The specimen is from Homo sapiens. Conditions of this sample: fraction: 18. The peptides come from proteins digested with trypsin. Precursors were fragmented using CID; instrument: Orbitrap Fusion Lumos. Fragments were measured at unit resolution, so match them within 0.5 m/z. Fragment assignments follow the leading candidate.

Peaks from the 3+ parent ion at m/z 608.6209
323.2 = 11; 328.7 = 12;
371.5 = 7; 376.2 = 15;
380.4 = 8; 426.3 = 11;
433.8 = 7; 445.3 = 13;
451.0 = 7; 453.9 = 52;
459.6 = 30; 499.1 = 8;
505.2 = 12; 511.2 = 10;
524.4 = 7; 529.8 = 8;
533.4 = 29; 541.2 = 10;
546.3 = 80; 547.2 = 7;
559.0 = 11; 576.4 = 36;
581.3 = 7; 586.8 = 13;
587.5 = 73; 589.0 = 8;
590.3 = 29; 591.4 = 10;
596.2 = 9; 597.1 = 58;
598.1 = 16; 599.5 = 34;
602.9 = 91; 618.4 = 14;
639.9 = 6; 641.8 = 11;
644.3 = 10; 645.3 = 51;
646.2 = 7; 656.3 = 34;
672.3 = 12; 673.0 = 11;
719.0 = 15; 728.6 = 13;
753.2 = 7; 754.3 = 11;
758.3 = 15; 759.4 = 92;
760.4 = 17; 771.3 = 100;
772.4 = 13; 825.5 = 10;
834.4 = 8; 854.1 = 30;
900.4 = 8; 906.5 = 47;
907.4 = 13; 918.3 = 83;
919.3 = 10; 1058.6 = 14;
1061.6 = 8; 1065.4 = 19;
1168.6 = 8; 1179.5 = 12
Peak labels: 426.3 = y3 +NHR, 541.2 = y4 +D, 656.3 = y5 +D, 328.7 = y5++, 771.3 = y6 +D, 918.3 = y7 +F, 459.6 = y7++, 1065.4 = y8 +F, 533.4 = y8++, 1179.5 = y9 +N, 590.3 = y9++, 639.9 = y10++ +V, 754.3 = y12++ +TQ, 546.3 = b3 +[+229.1629]-STQ, 645.3 = b4 +V, 759.4 = b5 +N, 906.5 = b6 +F, 453.9 = b6++, 1168.6 = b8 +FD, 825.5 = b12++, 753.2 = y6-H2O, 900.4 = y7-H2O, 581.3 = y9-H2O++, 602.9 = precursor-H2O+++, 547.2 = b3 isotope, 646.2 = b4 isotope, 760.4 = b5 isotope, 772.4 = y6 isotope, 907.4 = b6 isotope, 919.3 = y7 isotope
Rank 1: [+229.1629]-STQVNFFDDDNHR - high, 99%
PTMs: a TMT 6/10/11-plex tag on the N-terminus; Elemental formula: C75[13C]4H115N22[15N]O27; Error: -1.6 ppm; Bonds covered: 10 of 12; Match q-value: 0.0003; Organism: Homo sapiens; Observed mass: 1822.841 Da; Order not shown by the fragments: T2-Q3, N11-H12